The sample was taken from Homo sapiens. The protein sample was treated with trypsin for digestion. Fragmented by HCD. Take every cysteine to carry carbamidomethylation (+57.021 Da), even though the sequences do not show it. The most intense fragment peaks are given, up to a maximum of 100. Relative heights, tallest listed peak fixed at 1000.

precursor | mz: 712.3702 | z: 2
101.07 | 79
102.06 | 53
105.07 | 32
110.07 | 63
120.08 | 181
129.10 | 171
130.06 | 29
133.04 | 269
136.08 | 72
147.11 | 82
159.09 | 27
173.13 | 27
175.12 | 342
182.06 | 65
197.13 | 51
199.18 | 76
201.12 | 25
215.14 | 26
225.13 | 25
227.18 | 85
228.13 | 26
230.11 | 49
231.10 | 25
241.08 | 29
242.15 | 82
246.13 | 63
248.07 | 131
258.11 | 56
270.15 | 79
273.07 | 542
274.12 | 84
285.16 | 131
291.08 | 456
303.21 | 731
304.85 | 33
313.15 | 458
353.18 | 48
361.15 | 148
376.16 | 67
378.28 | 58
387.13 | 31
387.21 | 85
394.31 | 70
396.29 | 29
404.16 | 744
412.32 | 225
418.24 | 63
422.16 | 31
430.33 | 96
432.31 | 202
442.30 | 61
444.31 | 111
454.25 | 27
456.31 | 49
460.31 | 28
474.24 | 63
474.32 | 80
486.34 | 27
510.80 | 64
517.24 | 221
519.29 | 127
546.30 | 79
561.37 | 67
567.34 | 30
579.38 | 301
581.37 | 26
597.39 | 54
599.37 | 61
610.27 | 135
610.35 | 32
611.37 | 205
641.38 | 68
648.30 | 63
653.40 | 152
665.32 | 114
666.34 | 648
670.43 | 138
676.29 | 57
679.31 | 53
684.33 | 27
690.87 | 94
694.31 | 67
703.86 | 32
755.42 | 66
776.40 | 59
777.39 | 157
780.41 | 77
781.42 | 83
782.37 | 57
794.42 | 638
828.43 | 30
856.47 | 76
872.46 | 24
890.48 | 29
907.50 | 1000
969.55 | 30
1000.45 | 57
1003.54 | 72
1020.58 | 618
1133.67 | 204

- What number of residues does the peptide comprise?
  A total of 11 residues.

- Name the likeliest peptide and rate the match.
  (+43.01)-SCLLLQFTDKR
How sure: confident

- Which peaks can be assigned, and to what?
  175.12 -> y(1), 303.21 -> y(2), 418.24 -> y(3), 519.29 -> y(4), 794.42 -> y(6), 907.50 -> y(7), 454.25 -> y(7)^2, 1020.58 -> y(8), 510.80 -> y(8)^2, 1133.67 -> y(9), 567.34 -> y(9)^2, 291.08 -> b(2), 404.16 -> b(3), 517.24 -> b(4), 776.40 -> y(6)-18, 777.39 -> y(6)-17, 890.48 -> y(7)-17, 273.07 -> b(2)-18, 376.16 -> a(3), 703.86 -> precursor-17^2, 199.18 -> int(LL-28), 227.18 -> int(LL), 242.15 -> int(LQ), 246.13 -> int(CL-28), 274.12 -> int(CL), 387.21 -> int(CLL), 101.07 -> Q immonium, 120.08 -> F immonium, 133.04 -> C(cam) immonium